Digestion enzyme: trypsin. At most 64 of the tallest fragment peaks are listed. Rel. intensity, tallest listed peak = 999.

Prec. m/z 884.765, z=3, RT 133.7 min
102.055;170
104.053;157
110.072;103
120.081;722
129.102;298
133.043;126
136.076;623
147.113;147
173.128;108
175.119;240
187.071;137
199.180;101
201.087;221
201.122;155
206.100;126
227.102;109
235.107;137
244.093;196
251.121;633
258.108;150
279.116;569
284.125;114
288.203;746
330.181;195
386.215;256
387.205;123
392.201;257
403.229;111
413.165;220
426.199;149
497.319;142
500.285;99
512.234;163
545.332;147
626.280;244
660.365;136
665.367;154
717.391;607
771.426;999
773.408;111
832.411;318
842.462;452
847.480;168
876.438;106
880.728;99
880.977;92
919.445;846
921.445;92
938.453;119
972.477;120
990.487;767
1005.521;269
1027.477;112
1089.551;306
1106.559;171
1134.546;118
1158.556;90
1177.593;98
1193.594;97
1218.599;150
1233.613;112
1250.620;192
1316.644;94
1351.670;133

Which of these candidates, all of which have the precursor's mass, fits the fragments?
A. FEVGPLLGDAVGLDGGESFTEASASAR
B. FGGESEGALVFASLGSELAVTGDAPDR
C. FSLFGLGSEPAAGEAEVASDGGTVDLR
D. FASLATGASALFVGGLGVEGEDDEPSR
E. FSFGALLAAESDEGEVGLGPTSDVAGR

It's C: FSLFGLGSEPAAGEAEVASDGGTVDLR. Ion matches (b and y): 1 for A, 2 for B, 15 for C, 1 for D and 2 for E.

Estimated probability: 99%
Labelled peaks: 175.119 (y1), 288.203 (y2), 403.229 (y3), 660.365 (y6), 717.391 (y7), 832.411 (y8), 919.445 (y9), 990.487 (y10), 1089.551 (y11), 1218.599 (y12), 235.107 (b2), 665.367 (b6), 938.453 (b9), 1106.559 (b11), 1177.593 (b12), 972.477 (y10-H2O), 330.181 (b3-H2O), 258.108 (internal AGE), 426.199 (internal PAAGE), 102.055 (imm. E), 120.081 (imm. F)
Apparently also in the isolation window: MFIIDKVDGDVC[Carbamidomethyl]SLNEFSITGSTYAPEGEVLK (4+), giving 147.113 (y1), 279.116 (b2), 392.201 (b3), 545.332 (y5), 771.426 (y7), 842.462 (y8), 1005.521 (y9), 1134.546 (b10), 1233.613 (b11), 1250.620 (y12), 1351.670 (y13)